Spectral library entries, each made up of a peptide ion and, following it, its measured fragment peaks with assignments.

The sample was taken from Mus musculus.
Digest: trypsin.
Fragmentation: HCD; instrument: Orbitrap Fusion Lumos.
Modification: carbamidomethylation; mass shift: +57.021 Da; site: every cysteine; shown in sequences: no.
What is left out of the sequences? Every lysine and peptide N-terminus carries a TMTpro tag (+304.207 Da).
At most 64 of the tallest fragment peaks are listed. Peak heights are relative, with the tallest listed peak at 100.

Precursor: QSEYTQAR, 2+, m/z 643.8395
1132.545	100
1131.548	96
1126.526	71
1130.536	62
1129.532	59
1128.535	45
175.119	34 [y1]
649.347	26 [b3]
638.326	22 [y5]
1114.525	19
854.398	18 [y7]
433.273	14 [b1]
1057.501	13
178.265	12
812.410	12 [b4]
276.166	11
1109.501	10
913.456	10 [b5]
158.092	9 [y1-NH3]
1113.516	9
230.170	9
1112.521	9
178.255	9
323.225	8
1041.511	8 [b6]
1111.513	7
1156.528	7
634.828	6 [prec-H2O(2+)]
767.371	6 [y6]
136.075	6 [immonium Y]
246.156	5 [y2]
229.130	5 [y2-NH3]
982.450	5
1039.479	5
1155.530	5
1108.509	4
1087.523	4
1160.549	4
1011.485	4
305.215	4 [cleaved tag]
611.893	4
1159.538	4
232.177	4
1161.533	4
475.262	4 [y4]
621.353	4 [a3]
520.306	3 [b2]
406.262	3
158.964	3
101.071	3 [immonium Q]
1055.490	3
666.367	3
374.215	3 [y3]
125.842	3
458.238	3 [y4-NH3]
175.111	3
230.113	3
895.451	3 [b5-H2O]
357.191	3 [y3-NH3]
340.161	3
125.837	3
456.740	3
247.108	2
345.174	2
Confidence in the match: near certain

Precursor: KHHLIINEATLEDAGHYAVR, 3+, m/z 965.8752
562.864	100 [b4(2+)]
506.322	94 [b3(2+)]
773.406	88 [y7]
619.406	56 [b5(2+)]
492.324	45
178.264	41
548.866	29
732.969	23 [b7(2+)]
675.946	21 [b6(2+)]
1545.718	20 [y14]
1658.821	19 [y15]
1302.645	19 [y12]
1231.605	19 [y11]
797.488	17 [b8(2+)]
175.119	17 [y1]
1368.748	16
562.360	15
1771.893	15 [y16]
1017.473	15 [y9]
437.793	15 [b2(2+)]
605.408	15
888.436	14 [y8]
1130.560	14 [y10]
230.171	14
110.071	13 [immonium H]
178.254	13
1431.681	11 [y13]
737.517	10 [b1]
702.369	10 [y6]
960.208	9 [prec-NH3(3+)]
970.605	8
505.821	8
874.520	8 [b10-H2O(2+)]
661.950	7
369.262	7 [b1(2+)]
423.795	7
833.013	7 [b9(2+)]
484.326	6
345.225	6 [y3]
1011.636	6 [b3]
1126.139	6 [b15(2+)]
1360.225	6
846.577	6 [a2]
305.215	6 [cleaved tag]
1062.107	5 [b13(2+)]
506.279	5
429.189	5 [internal-AGHY]
364.235	5 [internal-HLI]
1004.600	5 [b12(2+)]
968.594	5
1885.009	5
251.150	5 [internal-HL]
1081.688	5
1196.760	5
645.348	5 [y5]
719.460	5
618.903	4
967.597	4
266.126	4 [internal-AGH]
802.533	4
233.181	4
857.515	4
874.584	4 [b2]
890.167	4
Confidence in the match: near certain

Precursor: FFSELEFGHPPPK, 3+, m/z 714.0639
742.480	100 [y4]
548.374	92 [y2]
645.427	90 [y3]
110.071	82 [immonium H]
323.217	76 [y3(2+)]
1261.644	67 [b8]
1057.555	65 [b6]
815.428	54 [b4]
371.743	47 [y4(2+)]
451.320	39 [y1]
928.511	34 [b5]
1204.623	25 [b7]
274.690	25 [y2(2+)]
120.081	21 [immonium F]
452.284	18 [b1]
167.093	18
599.351	15 [b2]
685.858	15
230.170	12
178.264	12
305.215	12 [cleaved tag]
686.384	11 [b3]
1370.705	10 [a9]
1398.705	10 [b9]
585.353	9
195.113	9 [internal-PP]
699.855	9 [b9(2+)]
1029.559	8 [a6]
235.119	6 [internal-HP]
787.433	6 [a4]
644.422	6
992.017	6
582.341	5
547.371	5
314.161	5
464.760	5
748.382	5 [b10(2+)]
861.473	5
488.300	5
399.212	5
1270.638	5
836.412	4
1176.624	4 [a7]
900.511	4 [a5]
1049.526	4
529.281	4
424.288	4 [a1]
388.289	4
584.353	4
1272.646	4
167.118	4 [internal-PP-CO]
992.632	4
178.254	4
681.844	4
1241.577	4
741.478	4
1056.555	4
797.416	4 [b4-H2O]
991.527	3
1243.620	3
431.240	3
1260.642	3
814.425	3
619.375	3
Confidence in the match: near certain